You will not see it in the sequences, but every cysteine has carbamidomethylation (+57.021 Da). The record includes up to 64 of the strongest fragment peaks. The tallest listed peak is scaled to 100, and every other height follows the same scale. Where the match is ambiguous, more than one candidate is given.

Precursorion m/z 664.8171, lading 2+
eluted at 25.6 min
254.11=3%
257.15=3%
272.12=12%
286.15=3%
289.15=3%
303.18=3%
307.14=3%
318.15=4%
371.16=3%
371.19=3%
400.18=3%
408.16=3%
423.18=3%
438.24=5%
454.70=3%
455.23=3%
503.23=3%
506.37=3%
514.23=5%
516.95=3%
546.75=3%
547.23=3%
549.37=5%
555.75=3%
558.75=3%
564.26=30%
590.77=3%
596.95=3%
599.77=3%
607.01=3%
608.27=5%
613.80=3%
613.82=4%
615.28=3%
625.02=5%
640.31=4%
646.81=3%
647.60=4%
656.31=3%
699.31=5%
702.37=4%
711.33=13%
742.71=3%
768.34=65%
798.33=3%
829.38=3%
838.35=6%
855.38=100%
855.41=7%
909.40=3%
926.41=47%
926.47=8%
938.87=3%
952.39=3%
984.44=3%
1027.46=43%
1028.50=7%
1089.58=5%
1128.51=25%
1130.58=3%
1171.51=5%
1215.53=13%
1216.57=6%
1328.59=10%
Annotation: y_7 (855.38), y_6 (768.34), y_8 (926.41), y_9 (1027.46), y_4 (564.26), y_10 (1128.51), y_5 (711.33), y_11 (1215.53), y_7-NH3 (838.35), y_9 2+ (514.23), y_11 2+ (608.27), y_10-H2O 2+ (555.75), y_2-NH3 (286.15), y_4-NH3 (547.23), y_8-H2O 2+ (454.70), prec-NH3 2+ (656.31), y_2 (303.18)
Shortlist:
1) ISTTASGFTCQR, confident
PTMs: only the fixed ones; Mass error: +0.4 ppm; Intensity explained: 66%; Backbone bonds with an ion: 9 of 11; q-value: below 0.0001; Precursor neutral mass: 1327.620 Da; Order not fixed by the main ion series: T9-C10, Q11-R12

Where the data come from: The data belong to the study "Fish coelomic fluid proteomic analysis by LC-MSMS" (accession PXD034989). enzyme=trypsin. Acquisition was done on timsTOF Pro.